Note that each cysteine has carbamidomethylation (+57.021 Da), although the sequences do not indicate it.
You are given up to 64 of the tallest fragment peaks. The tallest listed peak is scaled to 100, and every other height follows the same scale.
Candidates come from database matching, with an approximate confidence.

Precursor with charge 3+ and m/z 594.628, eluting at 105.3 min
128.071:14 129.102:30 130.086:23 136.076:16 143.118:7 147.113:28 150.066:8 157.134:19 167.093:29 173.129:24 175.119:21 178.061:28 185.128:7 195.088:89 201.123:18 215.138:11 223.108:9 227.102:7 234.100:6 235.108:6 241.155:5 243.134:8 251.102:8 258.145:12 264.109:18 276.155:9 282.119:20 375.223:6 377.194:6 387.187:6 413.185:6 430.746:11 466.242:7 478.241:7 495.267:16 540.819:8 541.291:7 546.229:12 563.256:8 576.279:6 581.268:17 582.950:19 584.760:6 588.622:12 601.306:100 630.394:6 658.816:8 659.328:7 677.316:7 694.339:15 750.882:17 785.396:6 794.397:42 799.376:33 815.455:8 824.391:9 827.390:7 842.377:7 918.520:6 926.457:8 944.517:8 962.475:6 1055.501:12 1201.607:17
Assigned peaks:
* 147.113 = y1 +K
* 276.155 = y2 +E
* 495.267 = y8 2+
* 1201.607 = y10 +PD
* 601.306 = y10 2+
* 658.816 = y11 2+ +D
* 694.339 = y12 2+ +A
* 750.882 = y13 2+ +L
* 794.397 = y14 2+ +S
* 195.088 = b2 +GH
* 282.119 = b3 +S
* 466.242 = b5 +LA
* 581.268 = b6 +D
* 129.102 = y1-H2O
* 130.086 = y1-NH3
* 258.145 = y2-H2O
* 387.187 = y3-H2O
* 785.396 = y14-H2O 2+
* 264.109 = b3-H2O
* 377.194 = b4-H2O
* 167.093 = a2
* 588.622 = p-H2O 3+
* 157.134 = int(LA-CO)
* 173.129 = int(SL-CO)
* 185.128 = int(LA)
* 201.123 = int(SL)
ID: GHSLADPDE(me)LR(me)SAEEK
Estimated confidence: 35%
Competing matches: GHSLADPDELR(me)SAE(me)EK, 35%; GHSLADPD(me)ELR(me)SAEEK, 5%; GHSLADPDE(me)LRSAE(me)EK, 5%; none of these, 20%
Positional isomers that this scan does not fully resolve.
Neutral mass: 1780.862 Da

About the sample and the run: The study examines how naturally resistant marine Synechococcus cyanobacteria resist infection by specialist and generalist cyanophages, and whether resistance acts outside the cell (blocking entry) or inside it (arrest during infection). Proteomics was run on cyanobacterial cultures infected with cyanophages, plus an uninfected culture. Sample conditions: organism: Synechococcus; treatment: cyanophage infection. Digestion enzyme: trypsin. Which instrument and fragmentation? Q Exactive and HCD.